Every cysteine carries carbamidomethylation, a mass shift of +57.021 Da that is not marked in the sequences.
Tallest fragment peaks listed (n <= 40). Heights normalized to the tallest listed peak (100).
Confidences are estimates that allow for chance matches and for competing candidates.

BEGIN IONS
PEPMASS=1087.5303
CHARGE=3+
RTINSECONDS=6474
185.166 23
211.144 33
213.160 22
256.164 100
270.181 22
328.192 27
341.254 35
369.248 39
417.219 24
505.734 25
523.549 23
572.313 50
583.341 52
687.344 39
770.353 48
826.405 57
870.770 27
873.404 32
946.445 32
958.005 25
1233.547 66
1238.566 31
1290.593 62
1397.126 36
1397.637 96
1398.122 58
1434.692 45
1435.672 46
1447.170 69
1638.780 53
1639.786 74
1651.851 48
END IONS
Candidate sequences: {"VGVIVDVLSDTASNHN[+0.9840]GFPVVEHADDTQPAR": "speculative, 35%", "something else": "fair, 65%"}
Precursor neutral mass: 3259.569 Da
Fragment annotation: b3 = 256.16, y26^2 isotope = 1397.64, y15 isotope = 1639.79, y23^2 = 1233.55, y15 = 1638.78, b6 = 583.34, y5 = 572.31, y13 = 1434.69, b4 = 369.25, y6 = 687.34, y26^2 = 1397.13, a4 = 341.25, y8 = 873.40, y11 = 1238.57, y9^2 = 505.73, int. GVI = 270.18

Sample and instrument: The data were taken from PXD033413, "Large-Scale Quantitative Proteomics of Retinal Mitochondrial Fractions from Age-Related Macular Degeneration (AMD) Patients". The biological source of the sample is Homo sapiens. Sample details: material: retinal pigment epithelium, organelle-enriched fraction; clinical group: no AMD (Minnesota Grading System stage 1). The proteins underwent trypsin digestion. What were the spectra measured on? Orbitrap Fusion Lumos.